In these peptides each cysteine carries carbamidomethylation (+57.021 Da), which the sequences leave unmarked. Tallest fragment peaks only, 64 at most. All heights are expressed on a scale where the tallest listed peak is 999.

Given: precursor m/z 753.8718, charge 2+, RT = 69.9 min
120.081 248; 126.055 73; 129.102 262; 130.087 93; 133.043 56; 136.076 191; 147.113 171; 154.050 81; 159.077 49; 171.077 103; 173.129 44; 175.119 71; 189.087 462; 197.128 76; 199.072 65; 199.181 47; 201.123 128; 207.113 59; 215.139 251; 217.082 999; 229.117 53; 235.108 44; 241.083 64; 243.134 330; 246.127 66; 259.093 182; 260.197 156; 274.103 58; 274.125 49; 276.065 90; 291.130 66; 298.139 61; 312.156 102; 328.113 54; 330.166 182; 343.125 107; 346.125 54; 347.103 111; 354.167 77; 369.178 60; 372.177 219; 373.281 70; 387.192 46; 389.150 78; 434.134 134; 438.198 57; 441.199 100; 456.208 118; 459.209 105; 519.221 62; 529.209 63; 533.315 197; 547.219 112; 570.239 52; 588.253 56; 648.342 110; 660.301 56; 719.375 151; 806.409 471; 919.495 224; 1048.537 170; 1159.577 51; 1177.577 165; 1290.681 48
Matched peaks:
m/z 129.10: y1-H2O
m/z 130.09: y1-NH3
m/z 133.04: imm C(cam)
m/z 147.11: y1
m/z 159.08: SA internal
m/z 173.13: IS-CO internal
m/z 189.09: a2
m/z 199.07: b2-H2O
m/z 201.12: IS internal
m/z 215.14: EI-CO internal
m/z 217.08: b2
m/z 241.08: EE-H2O internal
m/z 243.13: EI internal
m/z 246.13: CI-CO internal
m/z 259.09: EE internal
m/z 260.20: y2
m/z 274.10: SAD internal
m/z 274.13: CI internal
m/z 276.07: DC internal
m/z 312.16: b3-H2O
m/z 330.17: b3
m/z 347.10: ADC internal
m/z 354.17: EIE-H2O internal
m/z 372.18: EIE internal
m/z 373.28: y3
m/z 387.19: ISAD internal
m/z 389.15: DCI internal
m/z 434.13: SADC internal
m/z 441.20: b4-H2O
m/z 459.21: b4
m/z 533.32: y4
m/z 570.24: b5-H2O
m/z 588.25: b5
m/z 648.34: y5
m/z 719.38: y6
m/z 806.41: y7
m/z 919.50: y8
m/z 1048.54: y9
m/z 1159.58: y10-H2O
m/z 1177.58: y10
Peptide call: SEIEEISADCILK, secure
Chemical formula: C63H107N15O25S | Calculated monoisotopic mass: 1505.7283 Da | Bonds covered: 11 of 12 | Protein match: HD domain protein (TDE_2302, Q73KB7) | Position in protein: 104-116 | Taxon: Treponema denticola | Residues the ladder does not order: S1-E2

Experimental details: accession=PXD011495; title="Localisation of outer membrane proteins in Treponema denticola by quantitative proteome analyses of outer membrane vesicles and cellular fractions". The sample comes from Treponema denticola ATCC 35405. Conditions of this sample: strain: ATCC 35405. Digestion: trypsin. The instrument was Q Exactive, and the fragmentation method was HCD.